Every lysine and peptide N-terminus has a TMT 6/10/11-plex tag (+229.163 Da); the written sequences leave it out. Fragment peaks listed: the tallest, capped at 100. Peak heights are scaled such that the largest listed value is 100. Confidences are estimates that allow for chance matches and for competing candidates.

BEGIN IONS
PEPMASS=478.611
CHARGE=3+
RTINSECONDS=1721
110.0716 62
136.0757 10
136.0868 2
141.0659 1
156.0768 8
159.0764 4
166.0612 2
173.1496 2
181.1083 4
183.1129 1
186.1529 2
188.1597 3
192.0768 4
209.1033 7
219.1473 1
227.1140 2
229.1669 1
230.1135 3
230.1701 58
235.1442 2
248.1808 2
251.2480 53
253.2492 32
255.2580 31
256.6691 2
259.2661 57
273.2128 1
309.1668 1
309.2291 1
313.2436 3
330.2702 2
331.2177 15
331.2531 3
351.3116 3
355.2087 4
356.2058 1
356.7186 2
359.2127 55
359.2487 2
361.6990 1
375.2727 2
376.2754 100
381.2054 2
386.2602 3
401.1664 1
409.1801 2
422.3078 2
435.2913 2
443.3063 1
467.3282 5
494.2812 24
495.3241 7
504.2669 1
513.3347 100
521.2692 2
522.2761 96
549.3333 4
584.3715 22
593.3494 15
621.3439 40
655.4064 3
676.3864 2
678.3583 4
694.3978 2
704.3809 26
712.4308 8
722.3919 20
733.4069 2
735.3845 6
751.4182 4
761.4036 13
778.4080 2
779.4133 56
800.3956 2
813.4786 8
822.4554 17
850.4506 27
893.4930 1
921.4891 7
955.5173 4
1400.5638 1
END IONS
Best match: EYVTGAAHK (0.99)
Molecular formula: C59[13C]8H106N14[15N]2O18
Theoretical neutral mass: 1432.8080 Da
Explained intensity: 75%
Backbone bonds with an ion: 8 of 8
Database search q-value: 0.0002
Source protein: Uncharacterized protein (KIW84_040763, A0A9D5AKI1)
Protein's organism: Pisum sativum
Observed mass: 1432.811 Da
Stretches of unproven order: none
Peak assignments: 376.2754 [y1], 513.3347 [y2], 522.2761 [b2], 110.0716 [immonium H], 230.1701 [intact tag], 779.4133 [b5], 359.2127 [b1], 621.3439 [b3], 850.4506 [b6], 704.3809 [b4-H2O], 494.2812 [a2], 584.3715 [y3], 722.3919 [b4], 822.4554 [a6], 331.2177 [a1], 593.3494 [a3], 761.4036 [b5-H2O], 136.0757 [immonium Y], 813.4786 [y6], 712.4308 [y5], 495.3241 [y2-H2O], 209.1033 [int(AH)], 921.4891 [b7], 181.1083 [int(AH-CO)], 159.0764 [int(TG)], 751.4182 [a5], 655.4064 [y4], 230.1135 [int(TGA)], 694.3978 [a4], 359.2487 [y1-NH3], 356.7186 [y5 2+], 893.4930 [a7], 141.0659 [int(TG-H2O)], 504.2669 [b2-H2O]

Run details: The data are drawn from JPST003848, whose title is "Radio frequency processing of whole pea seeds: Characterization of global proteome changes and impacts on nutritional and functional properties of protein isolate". The sample analysed here came from Lathyrus oleraceus subsp. oleraceus. Sample conditions: material: seed protein isolate. The digest was prepared with trypsin. MS used: Q Exactive.